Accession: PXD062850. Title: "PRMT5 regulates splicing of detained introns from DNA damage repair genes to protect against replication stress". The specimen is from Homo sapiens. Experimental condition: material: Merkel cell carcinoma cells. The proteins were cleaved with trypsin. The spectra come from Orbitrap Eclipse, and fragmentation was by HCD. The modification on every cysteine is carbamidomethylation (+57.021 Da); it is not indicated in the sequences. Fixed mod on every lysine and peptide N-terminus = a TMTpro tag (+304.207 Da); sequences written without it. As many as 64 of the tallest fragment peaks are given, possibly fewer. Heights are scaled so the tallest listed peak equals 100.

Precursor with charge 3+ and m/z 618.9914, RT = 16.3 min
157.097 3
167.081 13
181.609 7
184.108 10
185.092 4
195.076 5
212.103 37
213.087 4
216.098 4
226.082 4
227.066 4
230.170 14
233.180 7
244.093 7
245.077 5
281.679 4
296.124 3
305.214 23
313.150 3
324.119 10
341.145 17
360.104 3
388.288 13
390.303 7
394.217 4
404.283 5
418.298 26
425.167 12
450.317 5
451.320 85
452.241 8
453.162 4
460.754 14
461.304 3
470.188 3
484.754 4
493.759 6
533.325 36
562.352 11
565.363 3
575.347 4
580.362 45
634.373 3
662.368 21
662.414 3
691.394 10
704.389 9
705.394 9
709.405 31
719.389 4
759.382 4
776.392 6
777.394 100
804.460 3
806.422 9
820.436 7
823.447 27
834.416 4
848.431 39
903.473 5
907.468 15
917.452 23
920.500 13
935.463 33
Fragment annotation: SP-CO internal = 157.097, SP-H2O internal = 167.081, PN-CO internal = 184.108, SP internal = 185.092, PN internal = 212.103, NE-CO internal = 216.098, NE-H2O internal = 226.082, DE-H2O internal = 227.066, NE internal = 244.093, DE internal = 245.077, y2-H2O++ = 281.679, whole tag = 305.214, PNE internal = 341.145, DED internal = 360.104, a1 = 390.303, b1 = 418.298, y1 = 451.320, y5-NH3++ = 452.241, y5++ = 460.754, PNEE internal = 470.188, b2 = 533.325, y2-H2O = 562.352, y2 = 580.362, a3 = 634.373, b3 = 662.368, y3-H2O = 691.394, y3 = 709.405, b4-H2O = 759.382, b4 = 777.394, y4-NH3 = 806.422, a5 = 820.436, y4 = 823.447, b5 = 848.431, y5-NH3 = 903.473, a6 = 907.468, b6-H2O = 917.452, y5 = 920.500, b6 = 935.463
Candidate: LDEDASPNEEK
Confidence: 0.99
Bond coverage: 10 of 10; From protein: Kinesin light chain 2 (KLC2, Q9H0B6); Protein positions: 146-156; Measured neutral mass: 1853.952 Da